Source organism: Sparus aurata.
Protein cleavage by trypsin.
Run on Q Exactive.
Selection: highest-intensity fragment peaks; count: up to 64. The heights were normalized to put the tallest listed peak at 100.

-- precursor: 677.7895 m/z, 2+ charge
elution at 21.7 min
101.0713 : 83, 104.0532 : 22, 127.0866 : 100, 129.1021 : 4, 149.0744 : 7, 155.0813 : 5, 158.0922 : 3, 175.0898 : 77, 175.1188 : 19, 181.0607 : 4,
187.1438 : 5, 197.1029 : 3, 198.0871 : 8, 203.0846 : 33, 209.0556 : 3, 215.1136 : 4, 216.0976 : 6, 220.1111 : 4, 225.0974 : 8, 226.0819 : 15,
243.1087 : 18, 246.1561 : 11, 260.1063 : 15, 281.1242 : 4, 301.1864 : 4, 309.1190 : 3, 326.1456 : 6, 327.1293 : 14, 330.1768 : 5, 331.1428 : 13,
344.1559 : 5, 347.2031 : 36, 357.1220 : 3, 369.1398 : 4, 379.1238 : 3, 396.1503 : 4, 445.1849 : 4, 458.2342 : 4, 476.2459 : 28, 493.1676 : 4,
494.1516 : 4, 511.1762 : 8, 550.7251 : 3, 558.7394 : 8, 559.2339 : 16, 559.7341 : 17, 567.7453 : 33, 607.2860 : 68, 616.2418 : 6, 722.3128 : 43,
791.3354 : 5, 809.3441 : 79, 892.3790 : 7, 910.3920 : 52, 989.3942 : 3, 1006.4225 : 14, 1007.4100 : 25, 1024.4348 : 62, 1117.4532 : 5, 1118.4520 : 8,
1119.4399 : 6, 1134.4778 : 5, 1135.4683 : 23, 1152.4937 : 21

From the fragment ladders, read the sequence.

Given a precursor m/z of 677.7895 and a charge of 2+, the neutral mass equals 1353.564 Da.

Take water plus a proton (19.018) as the start and read the y series from the C-terminus:
y1 175.1188: +156.1010 = R
y2 246.1561: +71.0373 = A
y3 347.2031: +101.0470 = T
y4 476.2459: +129.0428 = E
y5 607.2860: +131.0401 = M
y6 722.3128: +115.0268 = D
y7 809.3441: +87.0313 = S
y8 910.3920: +101.0479 = T
y9 1024.4348: +114.0428 = N
y10 1152.4937: +128.0589 = Q
Remaining mass between the last y ion and MH+: 202.08 = possibly A + M, or D + S, or T + T (order not shown)

Here is the b series, read from the N-terminus and starting from a proton (1.007):
b2 203.0846: +202.0773 = possibly A + M, or D + S, or T + T (order not shown)
b3 331.1428: +128.0582 = Q
b4 445.1849: +114.0421 = N

What the steps support is <202.0773>QNTSDMETAR; they leave the rest open.

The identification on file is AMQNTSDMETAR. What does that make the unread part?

Gap 202.0773 -> AM (202.078)
Its calculated mass is 1353.565 Da, and the precursor gives 1353.564.

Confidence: 0.99
Matched peaks: Imm-Q = 101.0713; Imm-M = 104.0532; y_1-NH3 = 158.0922; a_2 = 175.0898; y_1 = 175.1188; internal NT-H2O = 198.0871; b_2 = 203.0846; internal QN-CO = 215.1136; internal NT = 216.0976; internal QN = 243.1087; y_2 = 246.1561; internal MQ = 260.1063; internal QNT-H2O = 326.1456; y_3-NH3 = 330.1768; b_3 = 331.1428; internal QNT = 344.1559; y_3 = 347.2031; b_4 = 445.1849; y_4-H2O = 458.2342; y_4 = 476.2459; y_10-H2O++ = 567.7453; y_5 = 607.2860; b_6-NH3 = 616.2418; y_6 = 722.3128; y_7-H2O = 791.3354; y_7 = 809.3441; y_8-H2O = 892.3790; y_8 = 910.3920; y_9-H2O = 1006.4225; y_9-NH3 = 1007.4100; y_9 = 1024.4348; y_10-H2O = 1134.4778; y_10-NH3 = 1135.4683; y_10 = 1152.4937